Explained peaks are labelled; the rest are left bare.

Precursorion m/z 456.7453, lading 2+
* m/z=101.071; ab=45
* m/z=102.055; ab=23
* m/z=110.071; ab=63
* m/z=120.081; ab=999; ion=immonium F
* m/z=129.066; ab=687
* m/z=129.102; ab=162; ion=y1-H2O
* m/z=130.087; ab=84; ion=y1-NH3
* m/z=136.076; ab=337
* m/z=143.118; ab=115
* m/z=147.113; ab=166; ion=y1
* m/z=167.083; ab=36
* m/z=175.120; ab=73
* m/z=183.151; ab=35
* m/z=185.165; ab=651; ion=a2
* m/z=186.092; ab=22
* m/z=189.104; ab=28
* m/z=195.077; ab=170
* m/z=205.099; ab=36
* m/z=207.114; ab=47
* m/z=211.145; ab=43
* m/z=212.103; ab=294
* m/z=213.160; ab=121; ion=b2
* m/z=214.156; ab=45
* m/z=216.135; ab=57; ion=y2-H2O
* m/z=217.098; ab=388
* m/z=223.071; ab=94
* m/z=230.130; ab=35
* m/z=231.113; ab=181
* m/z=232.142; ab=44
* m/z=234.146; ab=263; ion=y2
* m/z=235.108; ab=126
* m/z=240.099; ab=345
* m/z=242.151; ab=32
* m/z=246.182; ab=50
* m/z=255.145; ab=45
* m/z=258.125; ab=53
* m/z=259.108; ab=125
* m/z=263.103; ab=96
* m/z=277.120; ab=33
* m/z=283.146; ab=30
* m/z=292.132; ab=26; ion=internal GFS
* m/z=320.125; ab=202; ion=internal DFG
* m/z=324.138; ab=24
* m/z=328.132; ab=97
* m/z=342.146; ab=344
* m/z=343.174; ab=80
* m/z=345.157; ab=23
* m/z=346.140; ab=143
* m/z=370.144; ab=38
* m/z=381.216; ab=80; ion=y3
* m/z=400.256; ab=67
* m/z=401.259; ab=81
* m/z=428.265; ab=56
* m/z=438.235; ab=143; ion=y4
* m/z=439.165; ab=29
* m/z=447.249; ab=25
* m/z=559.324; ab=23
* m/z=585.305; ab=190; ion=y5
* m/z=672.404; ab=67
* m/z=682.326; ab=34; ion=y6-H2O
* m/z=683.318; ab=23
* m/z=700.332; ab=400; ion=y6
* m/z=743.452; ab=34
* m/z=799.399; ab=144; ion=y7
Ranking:
1. LVDFGFSK - near certain, 99%
Modifications: none
Monoisotopic mass: 911.4753 Da
Mass error: +0.9 ppm
Matched intensity: 43%
Bond coverage: 7 of 7
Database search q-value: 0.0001

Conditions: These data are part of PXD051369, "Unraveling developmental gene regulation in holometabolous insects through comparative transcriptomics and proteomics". The origin of the sample is Bombyx mori. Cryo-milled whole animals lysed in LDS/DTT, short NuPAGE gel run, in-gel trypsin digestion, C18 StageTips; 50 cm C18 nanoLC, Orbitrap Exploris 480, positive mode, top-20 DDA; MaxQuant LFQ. Conditions of this sample: material: whole animal; time: pupa, day 3 post-pupation; stage: pupa. The protease used was trypsin. Measured on Orbitrap Exploris 480 (HCD).